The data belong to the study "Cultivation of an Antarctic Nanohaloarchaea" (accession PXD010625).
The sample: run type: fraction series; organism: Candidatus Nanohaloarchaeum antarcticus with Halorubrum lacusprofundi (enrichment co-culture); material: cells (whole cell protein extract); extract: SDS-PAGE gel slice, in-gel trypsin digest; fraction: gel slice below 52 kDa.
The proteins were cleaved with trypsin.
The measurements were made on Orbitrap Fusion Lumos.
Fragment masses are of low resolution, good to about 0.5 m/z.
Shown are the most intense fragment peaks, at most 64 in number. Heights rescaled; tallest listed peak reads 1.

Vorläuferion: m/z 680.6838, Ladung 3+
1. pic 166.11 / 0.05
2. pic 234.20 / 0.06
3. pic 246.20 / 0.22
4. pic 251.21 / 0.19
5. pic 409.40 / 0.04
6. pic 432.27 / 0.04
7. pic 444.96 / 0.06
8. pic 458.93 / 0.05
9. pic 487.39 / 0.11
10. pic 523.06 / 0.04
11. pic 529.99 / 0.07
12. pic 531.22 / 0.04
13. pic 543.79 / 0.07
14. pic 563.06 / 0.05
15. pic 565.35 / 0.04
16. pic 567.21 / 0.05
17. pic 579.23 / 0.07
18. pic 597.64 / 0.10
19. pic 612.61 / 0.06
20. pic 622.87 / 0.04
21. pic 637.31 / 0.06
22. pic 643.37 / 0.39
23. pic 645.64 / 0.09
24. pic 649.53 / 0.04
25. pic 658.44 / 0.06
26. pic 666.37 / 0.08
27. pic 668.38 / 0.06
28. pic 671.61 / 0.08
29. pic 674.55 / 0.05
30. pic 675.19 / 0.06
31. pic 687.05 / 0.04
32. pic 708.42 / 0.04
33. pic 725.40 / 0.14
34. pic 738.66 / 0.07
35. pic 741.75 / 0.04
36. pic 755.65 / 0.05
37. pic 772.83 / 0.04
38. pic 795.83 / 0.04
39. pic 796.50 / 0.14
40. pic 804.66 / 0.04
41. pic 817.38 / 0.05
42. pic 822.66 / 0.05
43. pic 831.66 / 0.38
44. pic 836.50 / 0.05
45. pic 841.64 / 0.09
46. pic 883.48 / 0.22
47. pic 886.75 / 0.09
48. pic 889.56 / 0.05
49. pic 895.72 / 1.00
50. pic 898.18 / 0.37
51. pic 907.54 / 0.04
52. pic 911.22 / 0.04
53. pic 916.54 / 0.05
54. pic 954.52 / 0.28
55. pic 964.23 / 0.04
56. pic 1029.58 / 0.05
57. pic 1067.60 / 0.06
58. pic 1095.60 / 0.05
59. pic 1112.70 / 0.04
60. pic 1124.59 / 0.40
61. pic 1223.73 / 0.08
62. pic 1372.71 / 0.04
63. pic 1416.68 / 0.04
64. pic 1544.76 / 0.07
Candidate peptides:
1) LHKIDDHVGAASAGHVADAR (almost certain)
Monoisotopic mass: 2039.0297 Da
Explained intensity: 59%
Cleavages seen: 11 of 19
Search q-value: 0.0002
Assigned peaks: 246.20 -> y2 | 251.21 -> b2 | 432.27 -> y4 | 543.79 -> b10^2+ | 597.64 -> y18^3+ | 643.37 -> y19^3+ | 658.44 -> b13^2+ | 668.38 -> y6 | 687.05 -> b14^2+ | 725.40 -> y7 | 755.65 -> b15^2+ | 796.50 -> y8 | 831.66 -> y17^2+ | 883.48 -> y9 | 886.75 -> y18-H2O^2+ | 895.72 -> y18^2+ | 898.18 -> b18^2+ | 954.52 -> y10 | 964.23 -> y19^2+ | 1372.71 -> b14 | 1416.68 -> y15-NH3